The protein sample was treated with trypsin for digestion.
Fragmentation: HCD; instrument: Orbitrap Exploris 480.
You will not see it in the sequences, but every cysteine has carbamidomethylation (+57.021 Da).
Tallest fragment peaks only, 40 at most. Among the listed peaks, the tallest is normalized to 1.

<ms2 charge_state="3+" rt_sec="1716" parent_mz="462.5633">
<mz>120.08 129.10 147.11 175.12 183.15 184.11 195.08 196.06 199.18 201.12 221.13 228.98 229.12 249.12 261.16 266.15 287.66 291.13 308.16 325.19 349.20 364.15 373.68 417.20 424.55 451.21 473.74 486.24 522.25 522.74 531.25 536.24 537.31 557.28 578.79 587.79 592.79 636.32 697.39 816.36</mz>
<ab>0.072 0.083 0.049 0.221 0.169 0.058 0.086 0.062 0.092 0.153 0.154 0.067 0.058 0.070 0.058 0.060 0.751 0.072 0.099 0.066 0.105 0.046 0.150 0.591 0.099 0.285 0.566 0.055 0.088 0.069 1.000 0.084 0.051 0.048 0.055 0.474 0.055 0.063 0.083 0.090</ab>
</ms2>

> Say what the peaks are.
y_1: 175.12
y_5^2+: 287.66
y_7^2+: 373.68
y_8^2+: 417.20
y_9^2+: 473.74
y_10^2+: 531.25
y_11^2+: 587.79
y_12^2+: 636.32
y_12^3+: 424.55
b_3: 325.19
y_4-NH3: 486.24
y_5-NH3: 557.28
y_8-NH3: 816.36
y_10-H2O^2+: 522.25
y_10-NH3^2+: 522.74
y_11-H2O^2+: 578.79
b_2-NH3: 195.08
b_3-NH3: 308.16
a_2: 184.11
internal LS: 201.12
internal LD: 229.12

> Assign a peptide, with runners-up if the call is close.
NPLDLSGDAGRDR [0.99]